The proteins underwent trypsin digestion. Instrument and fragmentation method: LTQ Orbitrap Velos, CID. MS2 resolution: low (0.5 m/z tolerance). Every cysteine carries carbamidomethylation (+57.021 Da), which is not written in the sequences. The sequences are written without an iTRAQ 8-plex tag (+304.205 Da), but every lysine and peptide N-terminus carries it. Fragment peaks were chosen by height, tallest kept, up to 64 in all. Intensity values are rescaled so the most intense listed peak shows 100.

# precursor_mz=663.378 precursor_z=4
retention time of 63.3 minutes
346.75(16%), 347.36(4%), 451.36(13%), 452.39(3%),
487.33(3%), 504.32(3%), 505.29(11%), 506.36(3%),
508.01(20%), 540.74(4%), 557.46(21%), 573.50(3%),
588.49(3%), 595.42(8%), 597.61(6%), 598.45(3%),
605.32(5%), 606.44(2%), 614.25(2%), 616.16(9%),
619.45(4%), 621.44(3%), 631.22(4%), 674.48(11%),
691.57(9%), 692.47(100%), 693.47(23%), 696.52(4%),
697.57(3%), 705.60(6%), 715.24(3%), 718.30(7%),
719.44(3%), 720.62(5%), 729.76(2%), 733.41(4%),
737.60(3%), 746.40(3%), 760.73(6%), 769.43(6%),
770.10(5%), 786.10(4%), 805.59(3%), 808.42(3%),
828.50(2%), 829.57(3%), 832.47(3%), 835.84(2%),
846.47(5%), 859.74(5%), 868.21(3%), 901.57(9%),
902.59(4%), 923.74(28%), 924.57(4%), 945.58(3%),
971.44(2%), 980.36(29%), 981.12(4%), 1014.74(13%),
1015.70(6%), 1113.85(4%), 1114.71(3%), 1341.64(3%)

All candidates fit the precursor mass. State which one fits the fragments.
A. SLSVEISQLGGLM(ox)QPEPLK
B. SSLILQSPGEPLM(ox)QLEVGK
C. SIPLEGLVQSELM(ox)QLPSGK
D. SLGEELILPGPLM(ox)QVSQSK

Candidate C, SIPLEGLVQSELM(ox)QLPSGK. Looking at matched b and y ions, we get 7 for A, 5 for B, 15 for C and 7 for D.

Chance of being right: 99%
Fragment annotation: [(692.47, "y4+"), (980.36, "b15++"), (923.74, "b14++"), (693.47, "y4+ isotope"), (557.46, "b8++"), (508.01, "b7++"), (346.75, "y4++"), (451.36, "y1+"), (1014.74, "b7+"), (505.29, "b2+"), (674.48, "y4-H2O+"), (901.57, "b6+"), (595.42, "y3+"), (1015.70, "b7+ isotope"), (705.60, "y10++"), (769.43, "y11++"), (1113.85, "b8+"), (786.10, "b12++"), (902.59, "b6+ isotope"), (452.39, "y1+ isotope"), (487.33, "b2-H2O+"), (1114.71, "b8+ isotope"), (805.59, "y5+"), (506.36, "b2+ isotope"), (621.44, "b9++")]